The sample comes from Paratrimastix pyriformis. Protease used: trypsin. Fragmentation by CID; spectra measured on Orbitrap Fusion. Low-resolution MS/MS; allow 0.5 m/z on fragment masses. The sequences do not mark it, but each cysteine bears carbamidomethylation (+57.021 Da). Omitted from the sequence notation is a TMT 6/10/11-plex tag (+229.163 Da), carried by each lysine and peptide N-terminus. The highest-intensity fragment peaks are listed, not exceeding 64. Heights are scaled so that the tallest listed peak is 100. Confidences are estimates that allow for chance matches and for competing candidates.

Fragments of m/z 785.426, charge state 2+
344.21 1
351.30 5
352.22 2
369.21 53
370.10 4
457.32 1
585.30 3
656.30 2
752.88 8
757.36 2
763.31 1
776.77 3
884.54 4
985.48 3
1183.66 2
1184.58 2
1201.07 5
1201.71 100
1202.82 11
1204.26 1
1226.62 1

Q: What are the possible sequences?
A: NLQAEVTTDPPR (firm)

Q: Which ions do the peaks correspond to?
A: 1201.71 = b9 | 369.21 = y3 | 1202.82 = b9 iso1 | 351.30 = y3-H2O | 370.10 = y3 iso1 | 884.54 = b6 | 656.30 = b4 | 1183.66 = b9-H2O | 344.21 = b1 | 457.32 = b2 | 1226.62 = y11

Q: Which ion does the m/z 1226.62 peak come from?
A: m/z 1226.62: y11, the last 11 residues (LQAEVTTDPPR), charge 1+.

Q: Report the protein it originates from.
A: Iron-sulfur cluster assembly ATPase SufC (PAPYR_9323, A0ABQ8UCB6), residues 12 to 23; it is shared, with other genes numbering 1.